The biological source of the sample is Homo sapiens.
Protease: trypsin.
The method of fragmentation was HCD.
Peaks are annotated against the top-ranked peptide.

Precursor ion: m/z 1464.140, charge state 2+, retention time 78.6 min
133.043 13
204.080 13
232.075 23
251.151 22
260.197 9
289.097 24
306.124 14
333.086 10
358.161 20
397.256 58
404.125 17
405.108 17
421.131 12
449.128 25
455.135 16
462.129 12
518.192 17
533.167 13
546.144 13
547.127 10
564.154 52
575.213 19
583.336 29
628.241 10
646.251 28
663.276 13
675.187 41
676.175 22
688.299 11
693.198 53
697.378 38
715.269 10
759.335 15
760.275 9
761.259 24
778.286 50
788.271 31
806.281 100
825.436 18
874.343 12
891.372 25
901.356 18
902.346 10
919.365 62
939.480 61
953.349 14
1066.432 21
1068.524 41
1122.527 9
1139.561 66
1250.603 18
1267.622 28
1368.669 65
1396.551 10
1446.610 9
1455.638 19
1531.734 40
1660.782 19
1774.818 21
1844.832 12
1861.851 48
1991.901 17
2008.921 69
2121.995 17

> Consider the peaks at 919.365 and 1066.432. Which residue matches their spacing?
The peaks are 147.067 apart, matching phenylalanine (F) with residue mass 147.068.

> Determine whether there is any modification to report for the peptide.
Yes. Mods: carbamidomethylation on C1 and carbamidomethylation on C4.

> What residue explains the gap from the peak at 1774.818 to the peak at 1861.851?
The step is 87.033; serine (S) has residue mass 87.032 and matches it.

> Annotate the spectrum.
y2: 260.197
y3: 397.256
y4: 583.336
y5: 697.378
y6: 825.436
y7: 939.480
y8: 1068.524
y9: 1139.561
y10: 1267.622
y11: 1368.669
y12: 1531.734
y13: 1660.782
y14: 1774.818
y15: 1861.851
y16: 2008.921
y17: 2121.995
b2: 232.075
b3: 289.097
b4: 449.128
b5: 564.154
b6: 693.198
b7: 806.281
b8: 919.365
b9: 1066.432
b12: 1396.551
y9-NH3: 1122.527
y10-NH3: 1250.603
y15-NH3: 1844.832
y16-NH3: 1991.901
b5-H2O: 546.144
b6-H2O: 675.187
b7-H2O: 788.271
b8-H2O: 901.356
a1: 133.043
a2: 204.080
a4: 421.131
a7: 778.286
a8: 891.372
precursor-NH3^2: 1455.638
int(HL): 251.151
int(GC(+57.02)D): 333.086
int(DEL): 358.161
int(AGC(+57.02)D): 404.125
int(C(+57.02)DE): 405.108
int(GC(+57.02)DE): 462.129
int(C(+57.02)DEL): 518.192

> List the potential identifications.
#1 C(+57.02)AGC(+57.02)DELIFSNEYTQAENQNWHLK (99%)

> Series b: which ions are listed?
b2, b3, b4, b5, b6, b7, b8, b9 and b12.

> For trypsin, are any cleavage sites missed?
The peptide contains none.

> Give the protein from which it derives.
Testin (TES, Q9UGI8), residues 301 to 324.